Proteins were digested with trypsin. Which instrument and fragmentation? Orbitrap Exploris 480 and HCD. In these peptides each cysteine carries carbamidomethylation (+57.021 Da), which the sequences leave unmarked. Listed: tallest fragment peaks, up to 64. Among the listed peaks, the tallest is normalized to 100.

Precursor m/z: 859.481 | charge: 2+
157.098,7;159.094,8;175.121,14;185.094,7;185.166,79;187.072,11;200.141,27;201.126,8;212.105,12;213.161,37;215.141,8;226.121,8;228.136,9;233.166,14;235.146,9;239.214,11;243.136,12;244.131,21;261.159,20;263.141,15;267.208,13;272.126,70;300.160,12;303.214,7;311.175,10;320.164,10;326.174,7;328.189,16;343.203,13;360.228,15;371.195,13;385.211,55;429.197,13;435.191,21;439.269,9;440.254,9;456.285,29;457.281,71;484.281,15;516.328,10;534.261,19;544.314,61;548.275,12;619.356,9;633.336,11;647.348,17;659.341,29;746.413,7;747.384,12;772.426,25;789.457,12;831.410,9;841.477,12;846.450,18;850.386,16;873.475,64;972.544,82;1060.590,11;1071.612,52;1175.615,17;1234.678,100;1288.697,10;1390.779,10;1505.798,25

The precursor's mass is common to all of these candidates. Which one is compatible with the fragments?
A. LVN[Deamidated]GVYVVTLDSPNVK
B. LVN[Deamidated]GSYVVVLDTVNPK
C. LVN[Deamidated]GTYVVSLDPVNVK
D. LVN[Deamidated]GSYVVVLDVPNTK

LVN[Deamidated]GVYVVTLDSPNVK, labeled A.

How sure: almost certain, 98%
Interpreted peaks: 157.098 [int GV], 185.094 [int SP], 185.166 [a2], 201.126 [int VT], 212.105 [int PN], 213.161 [b2], 215.141 [int TL], 235.146 [int VY-CO], 263.141 [int VY], 272.126 [int VN[Deamidated]G], 311.175 [int PNV], 320.164 [int GVY], 328.189 [b3], 343.203 [y3-NH3], 360.228 [y3], 371.195 [int VN[Deamidated]GV], 385.211 [b4], 435.191 [int N[Deamidated]GVY], 439.269 [y4-H2O], 440.254 [y4-NH3], 456.285 [a5], 457.281 [y4], 484.281 [b5], 544.314 [y5], 647.348 [b6], 659.341 [y6], 746.413 [b7], 772.426 [y7], 873.475 [y8], 972.544 [y9], 1071.612 [y10], 1234.678 [y11], 1390.779 [y13], 1505.798 [y14]